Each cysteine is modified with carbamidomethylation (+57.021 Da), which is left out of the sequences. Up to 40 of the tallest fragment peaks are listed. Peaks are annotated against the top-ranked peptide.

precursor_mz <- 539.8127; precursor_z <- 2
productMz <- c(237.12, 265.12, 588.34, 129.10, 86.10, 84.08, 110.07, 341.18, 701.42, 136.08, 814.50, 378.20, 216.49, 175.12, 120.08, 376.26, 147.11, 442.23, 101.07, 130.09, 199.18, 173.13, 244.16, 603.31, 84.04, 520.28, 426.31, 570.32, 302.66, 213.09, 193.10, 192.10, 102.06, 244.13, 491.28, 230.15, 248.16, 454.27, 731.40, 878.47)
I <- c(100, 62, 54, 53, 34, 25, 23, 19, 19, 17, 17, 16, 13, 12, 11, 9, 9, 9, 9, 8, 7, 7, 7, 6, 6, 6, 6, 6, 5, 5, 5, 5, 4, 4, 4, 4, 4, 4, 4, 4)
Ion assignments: y1 +K = 147.11 | y2 +T = 248.16 | y3 +K = 376.26 | y6 +LPD = 701.42 | y7 +L = 814.50 | b2 +TY = 265.12 | b3 +L = 378.20 | b4 +L = 491.28 | b5 +P = 588.34 | y1-H2O = 129.10 | y1-NH3 = 130.09 | y2-H2O = 230.15 | b5-H2O = 570.32 | a2 = 237.12 | int. PD = 213.09 | int. DK = 244.13 | int. PDK = 341.18 | int. PDKT = 442.23 | int. LPDK = 454.27 | K-NH3 immonium = 84.08 | L/I immonium = 86.10 | Y immonium = 136.08
Possible identities:
1. TYLLPDKTK, probability 0.99
Calculated monoisotopic mass: 1077.6070 Da; Mass error: +3.6 ppm; Cleavages seen: 7 of 8; Neutral mass: 1077.611 Da; Residues the ladder does not order: T1-Y2

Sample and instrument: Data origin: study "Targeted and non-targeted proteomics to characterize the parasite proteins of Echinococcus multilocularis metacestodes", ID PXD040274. Source species: Echinococcus multilocularis. Sample conditions: material: metacestode vesicle tissue; method: nanoLC C18, Q Exactive, data-dependent label-free. Proteolysis was carried out with trypsin. Which fragmentation method? HCD.